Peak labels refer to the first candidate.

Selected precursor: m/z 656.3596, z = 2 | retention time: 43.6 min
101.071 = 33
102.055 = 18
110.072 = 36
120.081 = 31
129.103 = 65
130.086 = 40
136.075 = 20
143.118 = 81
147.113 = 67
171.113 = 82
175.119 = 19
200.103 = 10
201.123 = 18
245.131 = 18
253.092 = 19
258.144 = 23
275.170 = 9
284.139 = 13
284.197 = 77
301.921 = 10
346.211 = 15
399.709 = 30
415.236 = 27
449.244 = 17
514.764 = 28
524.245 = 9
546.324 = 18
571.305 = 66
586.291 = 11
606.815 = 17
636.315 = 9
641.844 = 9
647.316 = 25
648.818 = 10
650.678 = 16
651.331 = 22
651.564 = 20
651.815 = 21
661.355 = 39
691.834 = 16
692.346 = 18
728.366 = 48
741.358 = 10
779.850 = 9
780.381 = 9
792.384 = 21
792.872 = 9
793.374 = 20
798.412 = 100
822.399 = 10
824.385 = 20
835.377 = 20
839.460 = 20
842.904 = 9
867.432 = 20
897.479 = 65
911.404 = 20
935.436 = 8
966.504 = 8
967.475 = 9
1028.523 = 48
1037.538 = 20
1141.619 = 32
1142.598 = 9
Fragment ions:
147.113: y1 +K
275.170: y2 +Q
346.211: y3 +A
546.324: y5 +TV
661.355: y6 +D
798.412: y7 +H
399.709: y7++
897.479: y8 +V
449.244: y8++
1028.523: y9 +M
514.764: y9++
1141.619: y10 +L
571.305: y10++
171.113: b2 +AV
284.197: b3 +L
415.236: b4 +M
867.432: b8
966.504: b9 +V
1037.538: b10 +A
129.103: y1-H2O
130.086: y1-NH3
258.144: y2-NH3
143.118: a2
200.103: internal-AQ
201.123: internal-TV
245.131: internal-LM
253.092: internal-HD
101.071: Q immonium
110.072: H immonium
Ranked matches:
  AVLMVHDTVAQK | 0.99
Modifications: none | Calculated monoisotopic mass: 1310.7017 Da | Precursor mass error: +2.3 ppm | Share of listed intensity explained: 66% | Bond coverage: 10 of 11 | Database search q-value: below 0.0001 | Observed mass: 1310.705 Da | Order taken from the database: A1-V2

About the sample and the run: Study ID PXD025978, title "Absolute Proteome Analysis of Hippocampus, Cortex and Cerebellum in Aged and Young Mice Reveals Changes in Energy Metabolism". The origin of the sample is Mus musculus. The proteins were cleaved with trypsin. Spectra were acquired by HCD fragmentation; the instrument was Q Exactive HF.